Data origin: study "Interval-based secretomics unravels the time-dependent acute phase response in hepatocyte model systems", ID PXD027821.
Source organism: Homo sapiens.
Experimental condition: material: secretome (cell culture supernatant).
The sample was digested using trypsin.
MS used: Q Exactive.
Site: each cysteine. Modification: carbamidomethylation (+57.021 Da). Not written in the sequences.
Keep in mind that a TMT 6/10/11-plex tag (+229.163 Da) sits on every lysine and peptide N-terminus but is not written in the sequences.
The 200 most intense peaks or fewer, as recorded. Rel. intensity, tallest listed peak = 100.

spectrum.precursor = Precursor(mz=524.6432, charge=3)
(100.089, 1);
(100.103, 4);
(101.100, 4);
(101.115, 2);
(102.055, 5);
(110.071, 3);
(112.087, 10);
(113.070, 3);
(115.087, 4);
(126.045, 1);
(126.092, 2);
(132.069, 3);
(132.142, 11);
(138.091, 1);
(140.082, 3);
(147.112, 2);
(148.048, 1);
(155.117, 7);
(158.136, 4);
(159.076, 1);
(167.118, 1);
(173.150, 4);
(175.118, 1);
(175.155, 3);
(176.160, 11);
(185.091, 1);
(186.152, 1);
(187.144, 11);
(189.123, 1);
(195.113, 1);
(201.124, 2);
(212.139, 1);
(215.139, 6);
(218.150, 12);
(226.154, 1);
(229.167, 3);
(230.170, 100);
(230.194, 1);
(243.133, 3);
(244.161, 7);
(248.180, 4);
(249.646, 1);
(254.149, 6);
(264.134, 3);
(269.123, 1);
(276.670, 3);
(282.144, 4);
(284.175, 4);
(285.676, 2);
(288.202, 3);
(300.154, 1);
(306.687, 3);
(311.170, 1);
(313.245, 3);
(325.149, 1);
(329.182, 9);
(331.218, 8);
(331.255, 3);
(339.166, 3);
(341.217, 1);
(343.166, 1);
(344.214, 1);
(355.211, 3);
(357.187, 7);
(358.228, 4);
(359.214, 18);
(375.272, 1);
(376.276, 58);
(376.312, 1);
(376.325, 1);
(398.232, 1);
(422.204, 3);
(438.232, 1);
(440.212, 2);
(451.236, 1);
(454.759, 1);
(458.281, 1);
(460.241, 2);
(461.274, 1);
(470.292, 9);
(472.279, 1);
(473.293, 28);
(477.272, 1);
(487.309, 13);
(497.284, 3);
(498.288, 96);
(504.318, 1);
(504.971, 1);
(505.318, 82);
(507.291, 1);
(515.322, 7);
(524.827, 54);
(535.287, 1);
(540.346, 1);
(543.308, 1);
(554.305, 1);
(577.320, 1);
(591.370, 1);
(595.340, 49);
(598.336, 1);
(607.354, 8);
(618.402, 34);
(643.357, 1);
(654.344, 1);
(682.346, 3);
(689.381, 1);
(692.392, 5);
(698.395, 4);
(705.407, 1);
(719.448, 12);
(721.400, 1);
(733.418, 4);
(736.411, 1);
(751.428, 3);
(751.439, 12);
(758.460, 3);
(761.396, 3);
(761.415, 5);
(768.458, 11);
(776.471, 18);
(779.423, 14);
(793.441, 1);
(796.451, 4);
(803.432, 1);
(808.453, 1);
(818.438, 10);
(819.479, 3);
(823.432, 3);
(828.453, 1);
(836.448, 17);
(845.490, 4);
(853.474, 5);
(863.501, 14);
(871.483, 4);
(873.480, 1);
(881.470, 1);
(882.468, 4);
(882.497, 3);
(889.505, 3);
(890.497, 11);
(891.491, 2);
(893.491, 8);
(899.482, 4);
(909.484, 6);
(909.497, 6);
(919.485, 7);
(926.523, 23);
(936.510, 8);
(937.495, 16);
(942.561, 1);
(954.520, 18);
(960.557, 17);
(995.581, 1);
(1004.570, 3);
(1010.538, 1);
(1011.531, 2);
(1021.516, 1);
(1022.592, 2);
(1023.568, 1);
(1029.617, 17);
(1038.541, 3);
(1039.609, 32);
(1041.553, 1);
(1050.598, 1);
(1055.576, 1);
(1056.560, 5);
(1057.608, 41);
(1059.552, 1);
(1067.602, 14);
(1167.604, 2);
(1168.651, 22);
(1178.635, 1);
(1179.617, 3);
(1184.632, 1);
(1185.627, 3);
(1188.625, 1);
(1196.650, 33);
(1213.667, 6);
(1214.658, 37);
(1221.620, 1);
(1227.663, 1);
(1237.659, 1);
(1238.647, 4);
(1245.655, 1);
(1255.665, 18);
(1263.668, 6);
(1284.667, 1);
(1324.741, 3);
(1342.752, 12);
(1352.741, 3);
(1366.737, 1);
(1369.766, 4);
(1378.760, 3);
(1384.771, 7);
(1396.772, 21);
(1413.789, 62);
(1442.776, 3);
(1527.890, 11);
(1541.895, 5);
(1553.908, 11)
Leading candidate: ERPPSGTLEK, probability 99%
PTMs: only the fixed ones
Theoretical neutral mass: 1570.9085 Da
Precursor mass error: -0.4 ppm
Backbone bonds with an ion: 9 of 9
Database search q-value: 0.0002
Source protein: Glypican-1 (GPC1, P35052)
Measured neutral mass: 1570.908 Da
Order taken from the database: none
Identified fragments:
ion	m/z
E immonium	102.055
R-NH3 immonium	112.087
GT internal	159.076
PP-CO internal	167.118
PS internal	185.091
TL-CO internal	187.144
PP internal	195.113
TL internal	215.139
intact tag	230.170
LE internal	243.133
y(2)-H2O^2+	244.161
b(2)-NH3^2+	249.646
PPS-H2O internal	264.134
PPS internal	282.144
b(3)^2+	306.687
a(1)	331.218
PPSG internal	339.166
b(4)^2+	355.211
b(1)	359.214
y(1)	376.276
PPSGT internal	440.212
y(2)-H2O	487.309
b(2)-NH3	498.288
y(2)	505.318
b(3)-NH3	595.340
y(9)^2+	607.354
y(3)	618.402
b(4)-NH3	692.392
y(4)	719.448
y(5)-H2O	758.460
a(5)	768.458
y(5)	776.471
b(5)-NH3	779.423
b(5)	796.451
b(6)-NH3	836.448
y(6)-H2O	845.490
b(6)	853.474
y(6)	863.501
a(7)	926.523
b(7)-H2O	936.510
b(7)-NH3	937.495
b(7)	954.520
y(7)	960.557
y(8)-H2O	1039.609
y(8)	1057.608
b(8)	1067.602
a(9)	1168.651
b(9)-H2O	1178.635
b(9)-NH3	1179.617
b(9)	1196.650